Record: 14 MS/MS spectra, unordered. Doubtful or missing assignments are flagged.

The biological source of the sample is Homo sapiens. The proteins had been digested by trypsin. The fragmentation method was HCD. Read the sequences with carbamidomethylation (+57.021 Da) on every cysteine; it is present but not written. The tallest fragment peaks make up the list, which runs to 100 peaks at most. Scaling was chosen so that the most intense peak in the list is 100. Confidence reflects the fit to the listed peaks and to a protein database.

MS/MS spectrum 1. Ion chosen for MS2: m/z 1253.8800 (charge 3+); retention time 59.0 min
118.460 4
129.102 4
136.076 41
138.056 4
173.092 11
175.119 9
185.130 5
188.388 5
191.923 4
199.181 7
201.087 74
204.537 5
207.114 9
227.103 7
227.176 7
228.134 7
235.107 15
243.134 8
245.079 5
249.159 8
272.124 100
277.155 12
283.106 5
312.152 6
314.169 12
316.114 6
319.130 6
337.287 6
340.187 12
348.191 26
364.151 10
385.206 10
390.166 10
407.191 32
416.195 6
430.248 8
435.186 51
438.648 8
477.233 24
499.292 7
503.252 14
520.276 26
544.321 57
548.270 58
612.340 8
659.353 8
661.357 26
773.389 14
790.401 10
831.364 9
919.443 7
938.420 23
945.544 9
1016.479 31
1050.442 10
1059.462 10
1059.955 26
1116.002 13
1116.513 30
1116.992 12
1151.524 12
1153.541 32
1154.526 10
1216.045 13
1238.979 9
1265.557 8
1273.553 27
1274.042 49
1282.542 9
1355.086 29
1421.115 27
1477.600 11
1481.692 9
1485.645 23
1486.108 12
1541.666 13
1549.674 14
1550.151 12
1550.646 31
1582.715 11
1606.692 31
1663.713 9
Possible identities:
#1 AEAYLIEEMYDEAIQDYETAQEHNENDQQIR at M+1 (prob. 80%)
#2 AEAYLIEEMYDEAIQ(+0.98)DYETAQEHNENDQQIR (prob. 10%)
A deamidated peptide is hard to tell from a heavier isotope of the unmodified one.
Annotation under the best match: 175.119 is y1 +R, 544.321 is y4 +QQI, 659.353 is y5 +D, 773.389 is y6 +N, 1016.479 is y8 +NE, 1153.541 is y9 +H, 1481.692 is y12 +AQE, 1582.715 is y13 +T, 1059.462 is y17++, 1116.002 is y18++ +I, 1151.524 is y19++ +A, 1216.045 is y20++ +E, 1273.553 is y21++ +D, 1355.086 is y22++ +Y, 201.087 is b2 +AE, 272.124 is b3 +A, 435.186 is b4 +Y, 548.270 is b5 +L, 661.357 is b6 +I, 790.401 is b7 +E, 919.443 is b8 +E, 1550.646 is b26++, 1265.557 is y10-NH3, 1050.442 is y17-H2O++, 1541.666 is b26-H2O++, 173.092 is a2, 407.191 is a4, 520.276 is a5, 185.130 is internal AI, 199.181 is internal LI-CO, 207.114 is internal AY-CO, 227.176 is internal LI, 235.107 is internal AY, 243.134 is internal IE, 245.079 is internal DE, 249.159 is internal YL-CO, 277.155 is internal YL, 314.169 is internal EAI, 316.114 is internal DEA, 348.191 is internal AYL, 364.151 is internal EAY, 477.233 is internal EAYL, 136.076 is immonium Y, 1059.955 is y17++ M+1, 1116.513 is y18++ M+1

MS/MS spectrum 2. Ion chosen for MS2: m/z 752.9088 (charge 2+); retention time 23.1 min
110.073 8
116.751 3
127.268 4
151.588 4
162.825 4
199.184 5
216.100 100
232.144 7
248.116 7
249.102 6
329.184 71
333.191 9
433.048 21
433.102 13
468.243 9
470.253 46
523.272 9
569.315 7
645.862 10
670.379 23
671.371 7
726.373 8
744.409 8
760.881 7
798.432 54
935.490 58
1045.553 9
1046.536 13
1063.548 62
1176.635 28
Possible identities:
#1 SQLIQHQTVHTGR (prob. 99%)
Annotation: 232.144 is y2 +GR, 333.191 is y3 +T, 470.253 is y4 +H, 569.315 is y5 +V, 670.379 is y6 +T, 798.432 is y7 +Q, 935.490 is y8 +H, 468.243 is y8++, 1063.548 is y9 +Q, 1176.635 is y10 +I, 216.100 is b2 +SQ, 329.184 is b3 +L, 1045.553 is y9-H2O, 1046.536 is y9-NH3, 523.272 is y9-H2O++, 110.073 is immonium H

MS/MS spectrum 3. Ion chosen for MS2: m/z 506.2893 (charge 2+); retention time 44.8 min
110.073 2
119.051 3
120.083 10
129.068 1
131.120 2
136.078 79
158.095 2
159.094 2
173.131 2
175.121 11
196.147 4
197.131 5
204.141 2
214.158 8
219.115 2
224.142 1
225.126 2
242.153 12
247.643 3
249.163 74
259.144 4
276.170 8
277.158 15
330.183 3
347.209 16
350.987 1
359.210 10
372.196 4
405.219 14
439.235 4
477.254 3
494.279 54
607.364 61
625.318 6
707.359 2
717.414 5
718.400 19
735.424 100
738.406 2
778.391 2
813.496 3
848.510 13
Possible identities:
#1 YLQIFATR (prob. 99%)
Annotation: 175.121 is y1 +R, 276.170 is y2 +T, 347.209 is y3 +A, 494.279 is y4 +F, 247.643 is y4++, 607.364 is y5 +I, 735.424 is y6 +Q, 848.510 is y7 +L, 277.158 is b2 +YL, 405.219 is b3 +Q, 158.095 is y1-NH3, 330.183 is y3-NH3, 477.254 is y4-NH3, 717.414 is y6-H2O, 359.210 is y6-H2O++, 259.144 is b2-H2O, 718.400 is b6-H2O, 249.163 is a2, 214.158 is internal LQ-CO, 219.115 is internal FA, 242.153 is internal LQ, 120.083 is immonium F, 136.078 is immonium Y

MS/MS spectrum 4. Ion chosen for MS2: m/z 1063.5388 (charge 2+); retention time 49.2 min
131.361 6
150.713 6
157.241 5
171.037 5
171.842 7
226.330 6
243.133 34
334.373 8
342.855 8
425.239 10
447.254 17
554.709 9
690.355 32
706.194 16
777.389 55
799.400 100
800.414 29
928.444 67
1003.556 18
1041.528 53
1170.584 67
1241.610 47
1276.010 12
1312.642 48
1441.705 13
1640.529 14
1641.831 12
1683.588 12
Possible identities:
#1 LELQSLEAAEIEPEAQAQR at M+1 (prob. 85%)
#2 LELQ(+0.98)SLEAAEIEPEAQAQR (prob. 5%)
A deamidated peptide is hard to tell from a heavier isotope of the unmodified one.
Annotation under the best match: 799.400 is y7, 928.444 is y8 +E, 1041.528 is y9 +I, 1170.584 is y10 +E, 1241.610 is y11 +A, 1312.642 is y12 +A, 1441.705 is y13 +E, 243.133 is b2 +LE

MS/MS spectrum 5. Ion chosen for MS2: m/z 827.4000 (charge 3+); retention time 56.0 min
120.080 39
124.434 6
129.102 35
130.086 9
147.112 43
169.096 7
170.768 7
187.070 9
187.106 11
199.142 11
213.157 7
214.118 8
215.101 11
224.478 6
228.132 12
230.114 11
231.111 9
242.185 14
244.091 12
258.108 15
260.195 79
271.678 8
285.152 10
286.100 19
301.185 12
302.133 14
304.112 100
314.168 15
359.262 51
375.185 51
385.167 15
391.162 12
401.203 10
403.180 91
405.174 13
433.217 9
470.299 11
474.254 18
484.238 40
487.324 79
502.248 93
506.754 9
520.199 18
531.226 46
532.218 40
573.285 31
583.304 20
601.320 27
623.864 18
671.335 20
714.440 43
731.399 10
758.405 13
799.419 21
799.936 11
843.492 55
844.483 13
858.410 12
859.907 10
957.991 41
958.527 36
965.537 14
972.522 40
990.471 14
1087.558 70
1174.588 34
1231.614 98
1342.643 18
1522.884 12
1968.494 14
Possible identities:
#1 TSDVVVAGEFDQGSDEENIQVLK at M+1 (prob. 90%)
Annotation: 147.112 is y1 +K, 260.195 is y2 +L, 359.262 is y3 +V, 487.324 is y4 +Q, 714.440 is y6 +NI, 843.492 is y7 +E, 972.522 is y8 +E, 1087.558 is y9 +D, 1174.588 is y10 +S, 1231.614 is y11 +G, 304.112 is b3 +TSD, 403.180 is b4 +V, 502.248 is b5 +V, 601.320 is b6 +V, 858.410 is b9 +AGE, 129.102 is y1-H2O, 130.086 is y1-NH3, 242.185 is y2-H2O, 470.299 is y4-NH3, 1342.643 is y12-NH3, 671.335 is y12-H2O++, 286.100 is b3-H2O, 385.167 is b4-H2O, 484.238 is b5-H2O, 583.304 is b6-H2O, 375.185 is a4, 474.254 is a5, 187.070 is internal GE, 187.106 is internal DV-CO, 199.142 is internal VV, 213.157 is internal VL, 215.101 is internal DV, 228.132 is internal NI, 244.091 is internal DQ, 258.108 is internal AGE, 302.133 is internal SDV, 314.168 is internal DVV, 391.162 is internal FDQ, 401.203 is internal SDVV, 405.174 is internal AGEF, 520.199 is internal EFDQ, 120.080 is immonium F

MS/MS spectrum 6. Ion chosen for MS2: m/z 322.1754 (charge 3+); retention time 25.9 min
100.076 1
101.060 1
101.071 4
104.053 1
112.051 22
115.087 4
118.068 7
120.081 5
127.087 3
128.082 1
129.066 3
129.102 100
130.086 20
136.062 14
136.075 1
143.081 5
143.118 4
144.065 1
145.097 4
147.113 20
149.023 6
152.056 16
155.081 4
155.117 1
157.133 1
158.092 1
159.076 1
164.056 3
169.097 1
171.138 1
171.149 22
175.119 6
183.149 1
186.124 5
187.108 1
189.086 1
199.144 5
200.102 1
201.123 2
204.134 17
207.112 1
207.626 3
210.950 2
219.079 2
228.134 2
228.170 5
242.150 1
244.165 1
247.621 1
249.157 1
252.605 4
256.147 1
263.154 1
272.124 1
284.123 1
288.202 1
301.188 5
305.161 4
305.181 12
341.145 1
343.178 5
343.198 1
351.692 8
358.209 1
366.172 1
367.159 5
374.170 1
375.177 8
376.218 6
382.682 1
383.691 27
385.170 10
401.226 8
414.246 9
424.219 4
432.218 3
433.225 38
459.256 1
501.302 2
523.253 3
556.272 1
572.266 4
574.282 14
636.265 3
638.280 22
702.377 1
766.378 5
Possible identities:
#1 VVKDM(+15.99)ATGK (prob. 99%)
Annotation: 147.113 is y1 +K, 204.134 is y2 +G, 305.181 is y3 +T, 376.218 is y4 +A, 523.253 is y5 +M(+15.99), 638.280 is y6 +D, 766.378 is y7 +K, 383.691 is y7++, 433.225 is y8++ +V, 199.144 is b2 +VV, 129.102 is y1-H2O, 130.086 is y1-NH3, 186.124 is y2-H2O, 187.108 is y2-NH3, 358.209 is y4-H2O, 459.256 is y5-CH4SO, 574.282 is y6-CH4SO, 702.377 is y7-CH4SO, 351.692 is y7-CH4SO++, 375.177 is y7-NH3++, 401.226 is y8-CH4SO++, 424.219 is y8-H2O++, 155.117 is b3-H2O++, 171.149 is a2, 343.198 is internal VKD, 104.053 is immonium M

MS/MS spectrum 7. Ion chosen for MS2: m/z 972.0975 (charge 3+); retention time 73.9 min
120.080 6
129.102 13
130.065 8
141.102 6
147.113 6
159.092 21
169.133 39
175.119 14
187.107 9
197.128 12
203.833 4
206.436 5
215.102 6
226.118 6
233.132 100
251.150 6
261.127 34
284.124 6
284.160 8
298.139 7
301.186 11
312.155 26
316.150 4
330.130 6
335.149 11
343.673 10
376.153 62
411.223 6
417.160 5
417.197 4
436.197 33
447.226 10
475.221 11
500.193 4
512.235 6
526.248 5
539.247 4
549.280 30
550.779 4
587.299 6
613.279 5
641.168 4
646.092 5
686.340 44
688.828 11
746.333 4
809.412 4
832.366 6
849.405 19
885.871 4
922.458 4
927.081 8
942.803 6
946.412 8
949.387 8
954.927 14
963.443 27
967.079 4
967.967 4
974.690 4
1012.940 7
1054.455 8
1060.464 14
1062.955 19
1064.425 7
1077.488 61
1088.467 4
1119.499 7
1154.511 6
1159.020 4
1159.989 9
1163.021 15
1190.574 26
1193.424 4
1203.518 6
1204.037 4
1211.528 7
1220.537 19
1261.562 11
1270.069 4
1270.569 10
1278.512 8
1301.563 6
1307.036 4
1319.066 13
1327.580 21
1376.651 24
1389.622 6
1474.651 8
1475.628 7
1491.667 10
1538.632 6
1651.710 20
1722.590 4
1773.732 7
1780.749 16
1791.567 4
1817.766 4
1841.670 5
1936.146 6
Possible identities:
#1 M(+15.99)IDVDSLTDKECDWLNNYHLTCR (prob. 99%)
Annotation: 175.119 is y1 +R, 335.149 is y2 +C, 436.197 is y3 +T, 549.280 is y4 +L, 686.340 is y5 +H, 343.673 is y5++, 849.405 is y6 +Y, 963.443 is y7 +N, 1077.488 is y8 +N, 539.247 is y8++, 1190.574 is y9 +L, 1376.651 is y10 +W, 688.828 is y10++, 1491.667 is y11 +D, 1651.710 is y12 +C, 1780.749 is y13 +E, 954.927 is y14++ +K, 1062.955 is y16++ +TD, 1119.499 is y17++ +L, 1163.021 is y18++ +S, 1220.537 is y19++ +D, 1270.069 is y20++ +V, 1327.580 is y21++ +D, 261.127 is b2 +M(+15.99)I, 376.153 is b3 +D, 475.221 is b4 +V, 1538.632 is b13, 946.412 is y7-NH3, 1060.464 is y8-NH3, 1474.651 is y11-NH3, 1054.455 is y16-NH3++, 1154.511 is y18-NH3++, 1211.528 is y19-H2O++, 1261.562 is y20-NH3++, 1319.066 is y21-NH3++, 197.128 is b2-CH4SO, 312.155 is b3-CH4SO, 411.223 is b4-CH4SO, 526.248 is b5-CH4SO, 613.279 is b6-CH4SO, 233.132 is a2, 447.226 is a4, 187.107 is internal DV-CO, 215.102 is internal DV, 251.150 is internal HL, 298.139 is internal DSL-H2O, 316.150 is internal DSL, 330.130 is internal DVD, 417.160 is internal DVDS, 417.197 is internal DSLT, 159.092 is immonium W, 1270.569 is y20++ M+1

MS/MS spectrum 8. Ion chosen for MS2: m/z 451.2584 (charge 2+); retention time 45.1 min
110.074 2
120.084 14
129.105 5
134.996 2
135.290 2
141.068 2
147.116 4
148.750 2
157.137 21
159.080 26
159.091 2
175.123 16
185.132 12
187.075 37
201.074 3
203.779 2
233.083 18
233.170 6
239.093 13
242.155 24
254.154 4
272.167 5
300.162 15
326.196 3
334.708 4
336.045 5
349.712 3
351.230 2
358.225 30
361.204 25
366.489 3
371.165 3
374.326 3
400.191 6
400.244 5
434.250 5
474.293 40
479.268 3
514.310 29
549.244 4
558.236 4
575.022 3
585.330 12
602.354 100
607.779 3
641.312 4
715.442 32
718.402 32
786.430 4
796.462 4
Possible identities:
#1 WLQLWR (prob. 35%)
Annotation: 361.204 is y2 +WR, 159.091 is immonium W

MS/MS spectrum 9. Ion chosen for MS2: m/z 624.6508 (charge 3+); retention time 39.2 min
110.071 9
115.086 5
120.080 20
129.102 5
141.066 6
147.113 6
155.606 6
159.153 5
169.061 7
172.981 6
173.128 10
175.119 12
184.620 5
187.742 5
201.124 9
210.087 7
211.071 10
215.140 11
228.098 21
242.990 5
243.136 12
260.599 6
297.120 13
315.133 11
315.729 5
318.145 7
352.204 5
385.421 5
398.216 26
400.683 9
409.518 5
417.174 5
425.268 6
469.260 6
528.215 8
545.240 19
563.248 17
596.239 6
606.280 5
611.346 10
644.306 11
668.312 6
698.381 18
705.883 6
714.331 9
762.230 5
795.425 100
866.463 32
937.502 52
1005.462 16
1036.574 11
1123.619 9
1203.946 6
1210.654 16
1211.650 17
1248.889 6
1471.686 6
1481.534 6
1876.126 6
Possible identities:
#1 (+42.01)-ANSFTVSSVAAPSWLHR (prob. 99%)
Annotation: 175.119 is y1 +R, 425.268 is y3 +LH, 611.346 is y4 +W, 698.381 is y5 +S, 795.425 is y6 +P, 398.216 is y6++, 866.463 is y7 +A, 937.502 is y8 +A, 469.260 is y8++, 1036.574 is y9 +V, 1123.619 is y10 +S, 1210.654 is y11 +S, 705.883 is y13++ +TV, 228.098 is b2 +(+42.01)-AN, 315.133 is b3 +S, 563.248 is b5 +FT, 210.087 is b2-H2O, 211.071 is b2-NH3, 297.120 is b3-H2O, 545.240 is b5-H2O, 644.306 is b6-H2O, 173.128 is internal TV-CO, 201.124 is internal TV, 110.071 is immonium H, 120.080 is immonium F, 1211.650 is y11 M+1

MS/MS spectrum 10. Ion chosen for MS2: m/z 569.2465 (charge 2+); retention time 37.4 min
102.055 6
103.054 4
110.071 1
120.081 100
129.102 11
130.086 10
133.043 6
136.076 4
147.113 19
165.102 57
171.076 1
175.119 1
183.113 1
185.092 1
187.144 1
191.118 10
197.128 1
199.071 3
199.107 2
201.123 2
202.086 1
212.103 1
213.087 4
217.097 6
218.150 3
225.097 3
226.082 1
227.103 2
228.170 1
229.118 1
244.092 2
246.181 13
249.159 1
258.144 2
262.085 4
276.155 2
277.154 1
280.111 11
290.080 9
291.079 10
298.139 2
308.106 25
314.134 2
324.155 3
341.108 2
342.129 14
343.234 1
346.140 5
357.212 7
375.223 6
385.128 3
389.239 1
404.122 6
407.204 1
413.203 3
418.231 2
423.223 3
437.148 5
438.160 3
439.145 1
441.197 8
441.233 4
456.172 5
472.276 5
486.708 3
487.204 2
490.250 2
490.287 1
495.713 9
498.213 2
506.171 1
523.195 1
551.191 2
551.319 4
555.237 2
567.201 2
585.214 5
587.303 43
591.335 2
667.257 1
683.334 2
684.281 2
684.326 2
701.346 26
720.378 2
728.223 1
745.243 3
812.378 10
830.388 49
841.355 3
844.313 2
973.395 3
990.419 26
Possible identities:
#1 FCENPDEVK (prob. 99%)
Annotation: 147.113 is y1 +K, 246.181 is y2 +V, 375.223 is y3 +E, 490.250 is y4 +D, 587.303 is y5 +P, 701.346 is y6 +N, 830.388 is y7 +E, 990.419 is y8 +C, 495.713 is y8++, 308.106 is b2 +FC, 437.148 is b3 +E, 551.191 is b4 +N, 129.102 is y1-H2O, 130.086 is y1-NH3, 228.170 is y2-H2O, 357.212 is y3-H2O, 683.334 is y6-H2O, 684.326 is y6-NH3, 812.378 is y7-H2O, 973.395 is y8-NH3, 486.708 is y8-H2O++, 487.204 is y8-NH3++, 280.111 is a2, 523.195 is a4, 185.092 is internal PD-CO, 201.123 is internal EV-CO, 212.103 is internal NP, 213.087 is internal PD, 226.082 is internal EN-H2O, 229.118 is internal EV, 244.092 is internal EN, 262.085 is internal CE-CO, 290.080 is internal CE, 342.129 is internal PDE, 404.122 is internal CEN, 441.197 is internal PDEV, 456.172 is internal ENPD, 102.055 is immonium E, 120.081 is immonium F, 133.043 is immonium C(cam)

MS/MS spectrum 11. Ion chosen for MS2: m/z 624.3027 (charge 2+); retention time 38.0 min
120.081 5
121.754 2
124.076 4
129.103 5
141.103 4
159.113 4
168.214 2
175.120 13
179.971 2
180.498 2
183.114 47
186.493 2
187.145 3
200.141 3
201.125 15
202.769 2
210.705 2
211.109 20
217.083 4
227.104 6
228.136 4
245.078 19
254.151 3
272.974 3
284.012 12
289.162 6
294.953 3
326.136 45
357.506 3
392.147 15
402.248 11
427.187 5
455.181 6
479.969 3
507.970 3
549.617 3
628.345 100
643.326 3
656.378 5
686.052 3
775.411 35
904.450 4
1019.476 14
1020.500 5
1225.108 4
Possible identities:
#1 (+42.01)-SVDEFPEINR (prob. 99%)
Annotation: 175.120 is y1 +R, 289.162 is y2 +N, 402.248 is y3 +I, 628.345 is y5 +PE, 775.411 is y6 +F, 904.450 is y7 +E, 1019.476 is y8 +D, 211.109 is b2-H2O, 326.136 is b3-H2O, 455.181 is b4-H2O, 201.125 is a2, 200.141 is internal IN-CO, 217.083 is internal DE-CO, 227.104 is internal PE, 228.136 is internal IN, 245.078 is internal DE, 392.147 is internal DEF, 120.081 is immonium F

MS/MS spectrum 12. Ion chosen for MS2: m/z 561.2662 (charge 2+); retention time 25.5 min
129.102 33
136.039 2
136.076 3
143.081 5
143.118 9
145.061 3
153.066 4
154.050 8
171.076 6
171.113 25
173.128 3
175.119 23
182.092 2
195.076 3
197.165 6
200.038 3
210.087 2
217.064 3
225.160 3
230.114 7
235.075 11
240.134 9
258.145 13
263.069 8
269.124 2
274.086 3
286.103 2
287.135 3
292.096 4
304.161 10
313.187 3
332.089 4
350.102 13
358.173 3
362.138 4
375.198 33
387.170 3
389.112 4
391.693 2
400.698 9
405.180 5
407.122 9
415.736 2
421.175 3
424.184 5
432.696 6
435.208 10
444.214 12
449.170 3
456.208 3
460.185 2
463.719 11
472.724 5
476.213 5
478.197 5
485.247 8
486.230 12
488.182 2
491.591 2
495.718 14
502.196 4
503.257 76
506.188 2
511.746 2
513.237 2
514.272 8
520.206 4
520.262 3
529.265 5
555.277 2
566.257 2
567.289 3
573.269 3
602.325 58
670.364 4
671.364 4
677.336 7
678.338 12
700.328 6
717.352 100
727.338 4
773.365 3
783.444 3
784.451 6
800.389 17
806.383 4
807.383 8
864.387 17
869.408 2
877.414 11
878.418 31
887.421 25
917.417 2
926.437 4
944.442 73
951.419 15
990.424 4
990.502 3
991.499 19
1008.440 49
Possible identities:
#1 LGSM(+15.99)DVQAER (prob. 99%)
Annotation: 175.119 is y1 +R, 304.161 is y2 +E, 375.198 is y3 +A, 503.257 is y4 +Q, 602.325 is y5 +V, 717.352 is y6 +D, 864.387 is y7 +M(+15.99), 432.696 is y7++, 951.419 is y8 +S, 476.213 is y8++, 1008.440 is y9 +G, 171.113 is b2 +LG, 258.145 is b3 +S, 405.180 is b4 +M(+15.99), 520.206 is b5 +D, 287.135 is y2-NH3, 358.173 is y3-NH3, 485.247 is y4-H2O, 486.230 is y4-NH3, 700.328 is y6-NH3, 800.389 is y7-CH4SO, 400.698 is y7-CH4SO++, 424.184 is y7-NH3++, 887.421 is y8-CH4SO, 444.214 is y8-CH4SO++, 944.442 is y9-CH4SO, 990.424 is y9-H2O, 495.718 is y9-H2O++, 240.134 is b3-H2O, 387.170 is b4-H2O, 456.208 is b5-CH4SO, 502.196 is b5-H2O, 555.277 is b6-CH4SO, 143.118 is a2, 529.265 is p-CH4SO++, 145.061 is internal GS, 217.064 is internal SM(+15.99)-H2O, 235.075 is internal SM(+15.99), 263.069 is internal M(+15.99)D, 274.086 is internal GSM(+15.99)-H2O, 292.096 is internal GSM(+15.99), 332.089 is internal SM(+15.99)D-H2O, 350.102 is internal SM(+15.99)D, 362.138 is internal M(+15.99)DV, 407.122 is internal GSM(+15.99)D, 449.170 is internal SM(+15.99)DV
Further peaks fit a co-eluting peptide: KLAEYGPQGR [z=2] - 514.272 is y5, 677.336 is y6, 806.383 is y7, 877.414 is y8, 990.502 is y9

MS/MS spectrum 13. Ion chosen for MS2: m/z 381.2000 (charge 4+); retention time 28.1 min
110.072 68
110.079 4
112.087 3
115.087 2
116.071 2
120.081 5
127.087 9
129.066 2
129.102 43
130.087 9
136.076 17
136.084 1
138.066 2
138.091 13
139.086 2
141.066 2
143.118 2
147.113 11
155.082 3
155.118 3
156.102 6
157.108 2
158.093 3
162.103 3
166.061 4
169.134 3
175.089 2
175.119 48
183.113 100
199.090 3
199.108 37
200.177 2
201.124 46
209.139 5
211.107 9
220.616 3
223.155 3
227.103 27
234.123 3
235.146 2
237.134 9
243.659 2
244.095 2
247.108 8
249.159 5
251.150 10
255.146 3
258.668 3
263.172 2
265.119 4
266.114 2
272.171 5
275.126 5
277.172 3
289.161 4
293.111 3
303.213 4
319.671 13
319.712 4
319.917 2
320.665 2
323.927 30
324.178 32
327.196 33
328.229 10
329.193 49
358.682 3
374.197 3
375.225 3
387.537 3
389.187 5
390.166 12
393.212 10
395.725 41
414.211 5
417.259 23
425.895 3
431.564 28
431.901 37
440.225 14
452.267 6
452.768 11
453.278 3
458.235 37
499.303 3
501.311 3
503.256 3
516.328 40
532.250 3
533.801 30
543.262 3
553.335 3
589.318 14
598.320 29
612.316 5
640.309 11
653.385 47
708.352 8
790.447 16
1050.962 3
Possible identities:
#1 EVPEYLHHVNKR at M+1 (prob. 85%)
Annotation: 175.119 is y1 +R, 303.213 is y2 +K, 417.259 is y3 +N, 516.328 is y4 +V, 258.668 is y4++, 653.385 is y5 +H, 327.196 is y5++, 790.447 is y6 +H, 395.725 is y6++, 452.267 is y7++ +L, 533.801 is y8++ +Y, 598.320 is y9++ +E, 431.564 is y10+++ +P, 323.927 is y10++++, 157.108 is y1-H2O, 158.093 is y1-NH3, 499.303 is y4-NH3, 589.318 is y9-H2O++, 211.107 is b2-H2O, 201.124 is a2, 199.108 is internal PE-CO, 209.139 is internal HV-CO, 223.155 is internal LH-CO, 227.103 is internal PE, 237.134 is internal HV, 251.150 is internal LH, 265.119 is internal EY-CO, 275.126 is internal HH, 293.111 is internal EY, 374.197 is internal HHV, 390.166 is internal PEY, 414.211 is internal YLH, 640.309 is internal PEYLH, 110.072 is immonium H, 112.087 is immonium R-NH3, 136.076 is immonium Y, 324.178 is y10++++ M+1, 431.901 is y10+++ M+1, 452.768 is y7++ M+1

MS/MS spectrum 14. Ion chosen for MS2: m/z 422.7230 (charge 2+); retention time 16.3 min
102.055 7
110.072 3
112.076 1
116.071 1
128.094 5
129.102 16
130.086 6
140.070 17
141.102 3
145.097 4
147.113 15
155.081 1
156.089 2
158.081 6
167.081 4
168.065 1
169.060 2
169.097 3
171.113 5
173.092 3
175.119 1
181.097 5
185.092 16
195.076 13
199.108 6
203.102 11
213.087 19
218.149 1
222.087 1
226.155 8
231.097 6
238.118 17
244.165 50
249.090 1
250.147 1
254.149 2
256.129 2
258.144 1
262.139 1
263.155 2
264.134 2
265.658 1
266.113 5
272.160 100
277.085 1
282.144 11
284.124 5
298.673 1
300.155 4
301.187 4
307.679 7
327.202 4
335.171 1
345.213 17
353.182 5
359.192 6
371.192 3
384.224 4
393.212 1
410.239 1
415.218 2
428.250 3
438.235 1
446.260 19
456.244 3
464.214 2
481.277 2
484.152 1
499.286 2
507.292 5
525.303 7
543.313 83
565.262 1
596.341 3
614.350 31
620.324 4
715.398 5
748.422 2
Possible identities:
#1 ETAPTTPK (prob. 99%)
Annotation: 147.113 is y1 +K, 244.165 is y2 +P, 345.213 is y3 +T, 446.260 is y4 +T, 543.313 is y5 +P, 272.160 is y5++, 614.350 is y6 +A, 307.679 is y6++, 715.398 is y7 +T, 231.097 is b2 +ET, 129.102 is y1-H2O, 130.086 is y1-NH3, 226.155 is y2-H2O, 327.202 is y3-H2O, 428.250 is y4-H2O, 525.303 is y5-H2O, 263.155 is y5-H2O++, 596.341 is y6-H2O, 298.673 is y6-H2O++, 213.087 is b2-H2O, 284.124 is b3-H2O, 102.055 is a1, 203.102 is a2, 141.102 is internal AP-CO, 145.097 is internal TA-CO, 155.081 is internal TA-H2O, 169.097 is internal AP, 171.113 is internal PT-CO, 173.092 is internal TA, 181.097 is internal PT-H2O, 199.108 is internal PT, 282.144 is internal PTT-H2O, 300.155 is internal PTT, 371.192 is internal TAPT